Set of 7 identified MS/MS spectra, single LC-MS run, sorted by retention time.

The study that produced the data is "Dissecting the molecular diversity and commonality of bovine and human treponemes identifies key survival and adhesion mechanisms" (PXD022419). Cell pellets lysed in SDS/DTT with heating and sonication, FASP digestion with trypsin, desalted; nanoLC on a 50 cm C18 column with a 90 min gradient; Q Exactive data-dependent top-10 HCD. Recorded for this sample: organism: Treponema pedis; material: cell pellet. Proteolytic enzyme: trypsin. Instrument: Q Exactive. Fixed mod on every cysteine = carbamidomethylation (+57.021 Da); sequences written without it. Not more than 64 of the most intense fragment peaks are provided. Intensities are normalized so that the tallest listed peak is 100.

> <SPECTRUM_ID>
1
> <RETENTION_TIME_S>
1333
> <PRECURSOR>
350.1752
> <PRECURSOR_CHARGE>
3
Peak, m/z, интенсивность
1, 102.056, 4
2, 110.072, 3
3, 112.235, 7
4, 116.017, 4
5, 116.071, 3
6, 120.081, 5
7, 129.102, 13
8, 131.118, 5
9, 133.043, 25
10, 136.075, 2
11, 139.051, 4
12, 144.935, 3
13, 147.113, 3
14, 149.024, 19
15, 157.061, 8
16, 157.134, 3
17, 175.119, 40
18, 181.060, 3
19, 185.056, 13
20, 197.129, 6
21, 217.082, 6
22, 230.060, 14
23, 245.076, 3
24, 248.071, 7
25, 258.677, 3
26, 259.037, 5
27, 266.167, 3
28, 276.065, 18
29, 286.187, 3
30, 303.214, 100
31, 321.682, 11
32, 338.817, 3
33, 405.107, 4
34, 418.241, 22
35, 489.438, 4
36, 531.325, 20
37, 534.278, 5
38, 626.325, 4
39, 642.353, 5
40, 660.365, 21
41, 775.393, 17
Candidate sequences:
1. LCDELDKR 0.99
Molecular formula: C42H73N13O16S
Monoisotopic mass: 1047.5019 Da
Error: +1.8 ppm
Matched peaks:
immonium E 102.056
immonium C(cam) 133.043
y1 175.119
DE-CO internal 217.082
DE internal 245.076
CD-CO internal 248.071
y4++ 266.167
CD internal 276.065
y2-NH3 286.187
y2 303.214
y5-H2O++ 321.682
CDE internal 405.107
y3 418.241
y4 531.325
y5-H2O 642.353
y5 660.365
y6 775.393

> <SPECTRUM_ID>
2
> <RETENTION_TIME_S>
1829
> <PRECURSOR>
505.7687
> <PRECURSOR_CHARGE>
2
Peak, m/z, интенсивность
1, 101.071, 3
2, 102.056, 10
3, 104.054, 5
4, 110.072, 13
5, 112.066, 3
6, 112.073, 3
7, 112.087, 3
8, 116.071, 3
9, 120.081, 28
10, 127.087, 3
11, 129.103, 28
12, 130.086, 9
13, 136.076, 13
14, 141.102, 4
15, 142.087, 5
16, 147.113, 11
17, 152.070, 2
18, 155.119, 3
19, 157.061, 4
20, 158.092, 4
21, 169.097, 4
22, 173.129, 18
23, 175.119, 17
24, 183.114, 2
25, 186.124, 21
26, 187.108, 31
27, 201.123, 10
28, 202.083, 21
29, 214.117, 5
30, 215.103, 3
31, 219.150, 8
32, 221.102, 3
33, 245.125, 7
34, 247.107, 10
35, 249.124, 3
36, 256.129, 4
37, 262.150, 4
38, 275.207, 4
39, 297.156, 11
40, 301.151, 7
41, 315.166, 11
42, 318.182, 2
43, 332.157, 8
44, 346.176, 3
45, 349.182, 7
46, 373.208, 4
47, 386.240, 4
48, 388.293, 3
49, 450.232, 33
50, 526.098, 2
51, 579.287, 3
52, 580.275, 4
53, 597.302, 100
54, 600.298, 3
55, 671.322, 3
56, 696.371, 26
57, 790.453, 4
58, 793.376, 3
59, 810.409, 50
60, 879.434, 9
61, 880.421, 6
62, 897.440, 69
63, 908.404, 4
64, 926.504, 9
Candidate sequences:
1. ISNVFTSSR 0.99
Molecular formula: C43H71N13O15
Monoisotopic mass: 1009.5193 Da
Error: +3.5 ppm
Matched peaks:
immonium R-NH3 112.087
immonium F 120.081
y1-NH3 158.092
a2 173.129
y1 175.119
b2-H2O 183.114
NV-CO internal 186.124
b2 201.123
SN internal 202.083
NV internal 214.117
y2-NH3 245.125
FT internal 249.124
y2 262.150
b3-H2O 297.156
SNV internal 301.151
b3 315.166
y3-NH3 332.157
y3 349.182
y4 450.232
y5-H2O 579.287
y5-NH3 580.275
y5 597.302
y6 696.371
y7-NH3 793.376
y7 810.409
y8-H2O 879.434
y8-NH3 880.421
y8 897.440

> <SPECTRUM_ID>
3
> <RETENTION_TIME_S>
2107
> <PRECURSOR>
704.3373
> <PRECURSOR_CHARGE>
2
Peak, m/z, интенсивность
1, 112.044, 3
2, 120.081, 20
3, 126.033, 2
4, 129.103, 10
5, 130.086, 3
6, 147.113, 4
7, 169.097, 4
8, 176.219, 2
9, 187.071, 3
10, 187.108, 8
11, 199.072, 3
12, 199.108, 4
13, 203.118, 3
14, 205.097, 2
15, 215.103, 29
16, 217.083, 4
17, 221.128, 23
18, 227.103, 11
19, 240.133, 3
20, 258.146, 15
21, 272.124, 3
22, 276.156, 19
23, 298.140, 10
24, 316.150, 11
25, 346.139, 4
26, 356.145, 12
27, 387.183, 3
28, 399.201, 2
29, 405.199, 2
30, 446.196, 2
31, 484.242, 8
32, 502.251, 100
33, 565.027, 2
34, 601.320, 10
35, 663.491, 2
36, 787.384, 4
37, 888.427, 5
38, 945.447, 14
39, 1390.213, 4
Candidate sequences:
1. VDTFGTGEVPEEK 0.99
Molecular formula: C61H94N14O24
Monoisotopic mass: 1406.6565 Da
Error: +2.5 ppm
Matched peaks:
immonium F 120.081
y1-H2O 129.103
y1-NH3 130.086
y1 147.113
GE internal 187.071
a2 187.108
DT-H2O internal 199.072
PE-CO internal 199.108
FG internal 205.097
b2 215.103
DT internal 217.083
PE internal 227.103
y2-H2O 258.146
y2 276.156
b3-H2O 298.140
b3 316.150
PEE internal 356.145
y3-H2O 387.183
y3 405.199
y4-H2O 484.242
y4 502.251
y5 601.320
y7 787.384
y8 888.427
y9 945.447

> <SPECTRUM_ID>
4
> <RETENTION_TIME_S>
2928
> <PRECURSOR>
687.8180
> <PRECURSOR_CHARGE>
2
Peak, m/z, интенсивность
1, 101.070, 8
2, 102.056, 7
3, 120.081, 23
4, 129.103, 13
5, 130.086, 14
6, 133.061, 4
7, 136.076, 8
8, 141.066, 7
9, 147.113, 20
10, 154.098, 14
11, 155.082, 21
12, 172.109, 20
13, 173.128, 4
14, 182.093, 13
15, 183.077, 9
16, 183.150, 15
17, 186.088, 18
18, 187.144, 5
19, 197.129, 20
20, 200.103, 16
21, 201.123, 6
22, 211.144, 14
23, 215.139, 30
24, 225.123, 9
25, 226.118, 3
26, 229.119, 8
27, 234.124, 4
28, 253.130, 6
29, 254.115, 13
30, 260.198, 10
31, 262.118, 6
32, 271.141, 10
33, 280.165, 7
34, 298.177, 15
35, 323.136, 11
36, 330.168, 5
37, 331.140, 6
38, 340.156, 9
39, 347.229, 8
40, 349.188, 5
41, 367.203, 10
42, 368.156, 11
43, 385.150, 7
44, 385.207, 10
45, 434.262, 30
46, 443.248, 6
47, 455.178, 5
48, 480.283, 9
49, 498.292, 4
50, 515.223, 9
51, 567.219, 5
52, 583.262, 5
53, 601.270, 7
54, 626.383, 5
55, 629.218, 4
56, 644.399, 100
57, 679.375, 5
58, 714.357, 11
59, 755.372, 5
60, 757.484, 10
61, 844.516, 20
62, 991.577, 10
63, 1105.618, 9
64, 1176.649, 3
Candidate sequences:
1. ELDDFCTAYIK 0.90
Molecular formula: C61H91N13O21S
Monoisotopic mass: 1373.6173 Da
Error: +3.0 ppm
Matched peaks:
a1 102.056
immonium F 120.081
y1-H2O 129.103
y1-NH3 130.086
immonium Y 136.076
y1 147.113
a2 215.139
b2-H2O 225.123
y2 260.198
y5++ 298.177
a3 330.168
b3-H2O 340.156
b4-H2O 455.178
y6 755.372
Another precursor seems to contribute: QAANFSIPISSIK/2 at m/z 688.38, with b2 200.103, b3 271.141, y3 347.229, y4 434.262, y6 644.399, y7 757.484, y8 844.516, y9 991.577, y10 1105.618

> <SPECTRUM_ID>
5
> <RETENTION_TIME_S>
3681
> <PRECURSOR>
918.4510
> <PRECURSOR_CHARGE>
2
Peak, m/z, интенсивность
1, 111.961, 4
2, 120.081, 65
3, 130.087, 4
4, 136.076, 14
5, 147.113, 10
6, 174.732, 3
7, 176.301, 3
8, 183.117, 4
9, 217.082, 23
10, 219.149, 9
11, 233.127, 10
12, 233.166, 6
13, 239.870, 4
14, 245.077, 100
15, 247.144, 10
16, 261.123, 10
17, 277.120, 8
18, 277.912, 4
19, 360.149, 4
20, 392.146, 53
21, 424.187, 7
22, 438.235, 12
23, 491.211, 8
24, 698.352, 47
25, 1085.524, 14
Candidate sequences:
1. DEFVFITANTPYYQK 0.99
Molecular formula: C87H122N18O26
Monoisotopic mass: 1834.8778 Da
Error: +5.3 ppm
Matched peaks:
immonium F 120.081
y1-NH3 130.087
immonium Y 136.076
y1 147.113
a2 217.082
FV-CO internal 219.149
PY-CO internal 233.127
b2 245.077
FV internal 247.144
PY internal 261.123
EF internal 277.120
b3 392.146
PYY internal 424.187
y3 438.235
b4 491.211
y5 698.352
y9 1085.524

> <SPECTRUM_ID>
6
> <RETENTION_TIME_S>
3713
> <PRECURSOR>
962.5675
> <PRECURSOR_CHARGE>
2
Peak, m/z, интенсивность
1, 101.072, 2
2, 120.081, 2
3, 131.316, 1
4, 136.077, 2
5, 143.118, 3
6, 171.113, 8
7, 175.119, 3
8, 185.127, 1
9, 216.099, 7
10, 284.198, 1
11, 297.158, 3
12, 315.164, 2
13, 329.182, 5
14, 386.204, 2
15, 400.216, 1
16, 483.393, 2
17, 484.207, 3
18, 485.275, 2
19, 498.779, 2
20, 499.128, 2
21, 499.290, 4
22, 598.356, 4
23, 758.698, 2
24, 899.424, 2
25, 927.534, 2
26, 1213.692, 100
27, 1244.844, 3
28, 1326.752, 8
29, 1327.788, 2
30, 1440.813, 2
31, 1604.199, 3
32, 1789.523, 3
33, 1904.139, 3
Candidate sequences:
1. AVVSQLIPSSGVIQSGLLR 0.90
Molecular formula: C85H150N24O26
Monoisotopic mass: 1923.1153 Da
Error: +2.7 ppm
Matched peaks:
immonium Q 101.072
a2 143.118
b2 171.113
y1 175.119
SQ internal 216.099
GLL internal 284.198
VSQ-H2O internal 297.158
VSQ internal 315.164
SQL internal 329.182
IQSG internal 386.204
b5 485.275
b6 598.356
y12 1213.692

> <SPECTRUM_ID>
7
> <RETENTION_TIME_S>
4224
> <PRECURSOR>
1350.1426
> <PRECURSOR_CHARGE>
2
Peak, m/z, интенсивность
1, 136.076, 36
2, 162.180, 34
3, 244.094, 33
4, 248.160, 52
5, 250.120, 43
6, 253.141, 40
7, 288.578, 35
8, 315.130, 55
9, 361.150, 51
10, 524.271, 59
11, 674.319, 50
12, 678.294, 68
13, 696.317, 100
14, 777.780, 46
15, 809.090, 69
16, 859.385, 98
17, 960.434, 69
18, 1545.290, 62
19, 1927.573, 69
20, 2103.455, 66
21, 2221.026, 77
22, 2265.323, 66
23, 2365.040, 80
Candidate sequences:
1. AENYTLLAIDGTINSYTYGDFETK 0.90
Molecular formula: C121H179N27O43
Monoisotopic mass: 2698.2650 Da
Error: +2.1 ppm
Matched peaks:
immonium Y 136.076
y2 248.160
b3 315.130
y4 524.271
b6-H2O 674.319
y6 696.317
y7 859.385
y8 960.434